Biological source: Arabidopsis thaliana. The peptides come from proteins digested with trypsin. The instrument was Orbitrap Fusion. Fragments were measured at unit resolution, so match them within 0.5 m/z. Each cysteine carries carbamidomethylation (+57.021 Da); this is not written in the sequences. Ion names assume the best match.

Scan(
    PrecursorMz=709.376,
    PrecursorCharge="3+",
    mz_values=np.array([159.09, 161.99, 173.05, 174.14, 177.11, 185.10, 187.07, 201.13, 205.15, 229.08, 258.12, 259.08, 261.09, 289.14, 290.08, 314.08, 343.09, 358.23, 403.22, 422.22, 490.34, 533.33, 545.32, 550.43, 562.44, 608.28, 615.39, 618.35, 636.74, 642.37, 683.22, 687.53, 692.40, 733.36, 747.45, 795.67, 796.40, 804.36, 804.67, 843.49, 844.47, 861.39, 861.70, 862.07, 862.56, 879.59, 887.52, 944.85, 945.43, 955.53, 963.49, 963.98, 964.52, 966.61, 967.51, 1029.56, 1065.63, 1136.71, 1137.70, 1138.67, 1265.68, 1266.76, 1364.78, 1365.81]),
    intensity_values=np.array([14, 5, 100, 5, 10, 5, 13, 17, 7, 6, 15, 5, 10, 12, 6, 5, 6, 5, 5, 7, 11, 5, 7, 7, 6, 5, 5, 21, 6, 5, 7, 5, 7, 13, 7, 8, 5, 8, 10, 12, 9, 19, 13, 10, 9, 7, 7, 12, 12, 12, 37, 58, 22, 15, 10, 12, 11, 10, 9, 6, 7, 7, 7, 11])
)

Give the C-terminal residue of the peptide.
Lysine (K)

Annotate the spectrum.
a2+ 173.05, b2+ 201.13, b3+ 258.12, y3+ 422.22, y4+ 550.43, y13++ 747.45, y14++ 804.67, b8-H2O+ 843.49, b8+ 861.39, y15++ 861.70, y7+ 879.59, y17++ 963.98, y8+ 966.61, y8+ 13C 967.51, y9+ 1065.63, y10+ 1136.71, y10+ 13C 1137.70, y11+ 1265.68, y12+ 1364.78

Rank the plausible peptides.
SLGFNNEVEAVSTLDKFKK
Reliability: secure

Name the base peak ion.
The ion a2+ gives the peak at m/z 173.05; it corresponds to the first 2 residues (SL), charge 1+, minus CO.

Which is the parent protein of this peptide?
Inactive TPR repeat-containing thioredoxin TTL3 (TTL3, Q9SIN1), residues 582 to 600 (other genes whose proteins hold it: 2).

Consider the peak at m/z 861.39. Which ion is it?
The ion b8+ accounts for m/z 861.39: the first 8 residues (SLGFNNEV), charge 1+.